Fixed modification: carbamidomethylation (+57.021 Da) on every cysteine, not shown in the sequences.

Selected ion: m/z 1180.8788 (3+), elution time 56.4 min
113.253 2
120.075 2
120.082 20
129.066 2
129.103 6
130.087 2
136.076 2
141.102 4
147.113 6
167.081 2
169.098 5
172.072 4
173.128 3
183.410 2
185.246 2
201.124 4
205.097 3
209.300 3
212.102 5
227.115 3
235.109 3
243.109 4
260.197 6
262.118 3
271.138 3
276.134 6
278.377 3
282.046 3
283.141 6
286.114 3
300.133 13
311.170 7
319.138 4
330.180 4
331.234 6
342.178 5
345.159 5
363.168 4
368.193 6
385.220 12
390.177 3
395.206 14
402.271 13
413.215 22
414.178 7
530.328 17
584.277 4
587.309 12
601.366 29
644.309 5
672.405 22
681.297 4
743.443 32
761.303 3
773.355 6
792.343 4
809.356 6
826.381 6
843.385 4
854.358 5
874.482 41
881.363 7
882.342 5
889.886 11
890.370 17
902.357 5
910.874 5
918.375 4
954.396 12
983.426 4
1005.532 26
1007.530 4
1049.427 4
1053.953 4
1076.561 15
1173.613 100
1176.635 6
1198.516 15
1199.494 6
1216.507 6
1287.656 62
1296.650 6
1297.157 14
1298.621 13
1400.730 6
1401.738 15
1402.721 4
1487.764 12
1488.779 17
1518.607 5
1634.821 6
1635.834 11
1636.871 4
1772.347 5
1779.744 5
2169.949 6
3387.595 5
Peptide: GGGAGLGNNQGSNMGGGMNFGAFSINPAMMAAAQAALQ (confidence 0.60)
Observed mass: 3539.615 Da
Annotated peaks: 1400.730 (y14), 1634.821 (y16), 172.072 (b3), 243.109 (b4), 300.133 (b5), 413.215 (b6), 584.277 (b8), 826.381 (b10), 129.066 (y1-H2O), 395.206 (b6-H2O), 681.297 (b9-NH3), 809.356 (b10-NH3), 385.220 (a6), 120.082 (imm(F)), 1635.834 (y16 iso1)

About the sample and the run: Sample organism: Homo sapiens. MS/MS fragmentation: HCD.